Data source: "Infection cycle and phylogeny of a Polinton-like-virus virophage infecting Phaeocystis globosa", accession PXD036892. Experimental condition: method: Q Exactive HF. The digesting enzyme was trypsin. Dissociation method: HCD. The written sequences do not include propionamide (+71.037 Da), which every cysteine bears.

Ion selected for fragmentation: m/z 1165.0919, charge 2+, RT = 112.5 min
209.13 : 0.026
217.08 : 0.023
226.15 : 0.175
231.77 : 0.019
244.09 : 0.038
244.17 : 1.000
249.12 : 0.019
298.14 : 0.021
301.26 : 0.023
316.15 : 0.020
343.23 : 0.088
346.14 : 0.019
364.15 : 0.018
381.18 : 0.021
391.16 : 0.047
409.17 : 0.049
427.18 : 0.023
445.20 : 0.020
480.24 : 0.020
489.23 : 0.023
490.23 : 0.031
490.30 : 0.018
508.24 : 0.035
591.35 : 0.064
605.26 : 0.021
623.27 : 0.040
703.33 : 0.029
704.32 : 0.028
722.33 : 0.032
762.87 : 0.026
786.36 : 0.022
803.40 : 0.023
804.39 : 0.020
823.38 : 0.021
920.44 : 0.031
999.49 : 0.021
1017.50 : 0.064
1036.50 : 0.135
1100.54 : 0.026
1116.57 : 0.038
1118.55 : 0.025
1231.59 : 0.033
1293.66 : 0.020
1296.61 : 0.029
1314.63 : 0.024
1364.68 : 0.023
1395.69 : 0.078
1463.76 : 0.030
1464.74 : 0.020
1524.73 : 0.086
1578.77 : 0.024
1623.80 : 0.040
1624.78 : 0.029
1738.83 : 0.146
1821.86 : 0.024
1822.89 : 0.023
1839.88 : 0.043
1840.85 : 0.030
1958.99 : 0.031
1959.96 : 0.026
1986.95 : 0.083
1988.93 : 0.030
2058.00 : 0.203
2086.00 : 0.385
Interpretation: SSSFVDVTGRPYVEVDTFVPK
Match confidence: 0.99
Intensity explained: 77% | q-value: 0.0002 | From protein: Uncharacterized protein (PANT1444_LOCUS4317, A0A7S0E5Z5) | Position in protein: 70-90 | Measured neutral mass: 2328.169 Da | Order not fixed by the main ion series: S1-F4, G9-R10, P11-Y12, P20-K21
Ions assigned: DT internal = 217.08, y2-H2O = 226.15, b3-H2O = 244.09, y2 = 244.17, TF internal = 249.12, DVT-H2O internal = 298.14, DVT internal = 316.15, y3 = 343.23, a4 = 381.18, b4-H2O = 391.16, b4 = 409.17, a5 = 480.24, PYVE internal = 489.23, b5-H2O = 490.23, y4 = 490.30, b5 = 508.24, y5 = 591.35, b6-H2O = 605.26, b6 = 623.27, PYVEVD internal = 703.33, b7-H2O = 704.32, b7 = 722.33, b14^2 = 762.87, b15-H2O^2 = 803.40, b8 = 823.38, b17^2 = 920.44, b10 = 1036.50, y11 = 1293.66, b12 = 1296.61, b13 = 1395.69, b14 = 1524.73, b15 = 1623.80, b16 = 1738.83, b17-H2O = 1821.86, b17 = 1839.88, b18 = 1986.95, b19 = 2086.00